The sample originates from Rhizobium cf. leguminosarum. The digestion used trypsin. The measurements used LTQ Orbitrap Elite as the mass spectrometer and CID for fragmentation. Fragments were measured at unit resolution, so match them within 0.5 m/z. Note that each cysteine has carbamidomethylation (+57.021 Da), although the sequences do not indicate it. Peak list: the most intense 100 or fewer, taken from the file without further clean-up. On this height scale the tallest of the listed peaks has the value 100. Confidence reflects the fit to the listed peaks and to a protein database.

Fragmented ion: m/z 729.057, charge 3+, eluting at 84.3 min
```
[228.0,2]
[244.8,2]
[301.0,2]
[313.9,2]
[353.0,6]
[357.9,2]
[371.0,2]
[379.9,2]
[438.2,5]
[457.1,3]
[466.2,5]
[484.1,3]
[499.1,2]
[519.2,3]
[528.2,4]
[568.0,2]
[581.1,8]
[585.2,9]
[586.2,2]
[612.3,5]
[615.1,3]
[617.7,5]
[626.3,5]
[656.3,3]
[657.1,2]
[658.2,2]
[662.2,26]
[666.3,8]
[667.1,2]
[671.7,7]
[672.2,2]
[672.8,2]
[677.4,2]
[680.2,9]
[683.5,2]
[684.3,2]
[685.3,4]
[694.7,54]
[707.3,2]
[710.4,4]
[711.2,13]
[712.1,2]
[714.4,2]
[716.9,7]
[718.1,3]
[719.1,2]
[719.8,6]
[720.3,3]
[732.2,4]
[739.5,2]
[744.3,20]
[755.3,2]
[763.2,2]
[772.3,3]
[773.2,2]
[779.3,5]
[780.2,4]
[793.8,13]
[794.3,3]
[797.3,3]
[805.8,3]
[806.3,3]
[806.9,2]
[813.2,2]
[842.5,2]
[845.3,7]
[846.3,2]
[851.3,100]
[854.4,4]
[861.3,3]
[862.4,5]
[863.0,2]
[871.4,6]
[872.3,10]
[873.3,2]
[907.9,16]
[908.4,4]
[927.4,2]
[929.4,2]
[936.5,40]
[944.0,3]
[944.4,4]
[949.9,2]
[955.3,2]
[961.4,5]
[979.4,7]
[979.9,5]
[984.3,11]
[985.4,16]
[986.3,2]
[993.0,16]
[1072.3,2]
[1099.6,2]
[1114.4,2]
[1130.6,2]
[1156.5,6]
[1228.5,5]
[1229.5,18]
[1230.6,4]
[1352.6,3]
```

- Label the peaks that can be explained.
  y5 = 626.3; y6 +L = 739.5; y12(2+) = 694.7; y13(2+) +V = 744.3; y14(2+) +V = 793.8; y15(2+) +D = 851.3; y16(2+) +I = 907.9; y17(2+) +G = 936.5; y18(2+) +L = 993.0; b8 = 797.3; y18-18(2+) = 984.3; y11(2+) or b13(2+) = 666.3; y19-18(3+) or b7-18 = 680.2

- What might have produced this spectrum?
  EALGIDVVGPHQDDLPLLQR
Certainty: 0.99

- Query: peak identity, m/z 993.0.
  m/z 993.0 = y18(2+); the last 18 residues (LGIDVVGPHQDDLPLLQR), charge 2+.

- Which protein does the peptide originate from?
  Metallo-beta-lactamase domain-containing protein (A4A59_31225, A0A154ICJ3, Rhizobium leguminosarum), residues 73 to 92 (other genes whose proteins hold it: 13).

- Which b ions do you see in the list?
  b8.

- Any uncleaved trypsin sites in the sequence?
  It has none.